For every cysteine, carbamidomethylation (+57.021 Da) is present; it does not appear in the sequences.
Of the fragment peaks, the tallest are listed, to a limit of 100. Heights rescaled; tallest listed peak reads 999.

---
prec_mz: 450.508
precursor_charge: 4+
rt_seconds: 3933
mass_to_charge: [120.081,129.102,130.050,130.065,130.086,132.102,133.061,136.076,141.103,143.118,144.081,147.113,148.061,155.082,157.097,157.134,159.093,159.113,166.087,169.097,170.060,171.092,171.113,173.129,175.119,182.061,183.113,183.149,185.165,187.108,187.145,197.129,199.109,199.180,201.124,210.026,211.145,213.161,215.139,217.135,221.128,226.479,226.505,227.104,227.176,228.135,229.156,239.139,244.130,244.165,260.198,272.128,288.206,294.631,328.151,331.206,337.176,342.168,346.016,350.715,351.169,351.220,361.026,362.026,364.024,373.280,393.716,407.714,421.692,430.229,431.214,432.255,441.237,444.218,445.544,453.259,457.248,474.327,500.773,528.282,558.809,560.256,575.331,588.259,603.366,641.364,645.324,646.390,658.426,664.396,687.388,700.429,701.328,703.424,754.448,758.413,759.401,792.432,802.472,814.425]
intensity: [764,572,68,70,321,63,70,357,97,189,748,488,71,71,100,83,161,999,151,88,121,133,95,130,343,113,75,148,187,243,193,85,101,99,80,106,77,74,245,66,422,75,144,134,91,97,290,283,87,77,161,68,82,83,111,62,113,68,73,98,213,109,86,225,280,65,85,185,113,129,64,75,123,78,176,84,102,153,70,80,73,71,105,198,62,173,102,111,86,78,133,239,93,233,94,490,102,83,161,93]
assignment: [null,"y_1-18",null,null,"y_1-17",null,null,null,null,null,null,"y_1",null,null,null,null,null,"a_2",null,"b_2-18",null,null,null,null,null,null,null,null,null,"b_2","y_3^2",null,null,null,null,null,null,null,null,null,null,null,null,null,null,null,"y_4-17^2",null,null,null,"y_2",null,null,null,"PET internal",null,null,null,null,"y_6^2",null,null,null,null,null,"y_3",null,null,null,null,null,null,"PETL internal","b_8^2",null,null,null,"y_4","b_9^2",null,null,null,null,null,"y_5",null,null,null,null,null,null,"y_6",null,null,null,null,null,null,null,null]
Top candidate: SVPTHDHILVPETLLK (confident)
Modifications: none | Calculated monoisotopic mass: 1797.9989 Da | Explained intensity: 27% | Backbone bonds with an ion: 9 of 15 | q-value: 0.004 | Specificity: one end was not made by the enzyme | Residues whose order the peaks leave open: S1-V2, P3-I8

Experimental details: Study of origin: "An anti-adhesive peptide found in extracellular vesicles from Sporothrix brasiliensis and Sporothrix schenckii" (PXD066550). This sample is of Sporothrix sp. origin. Peptides were produced with trypsin as the protease. For these measurements the instrument was Orbitrap Exploris 480 and fragmentation was done by HCD.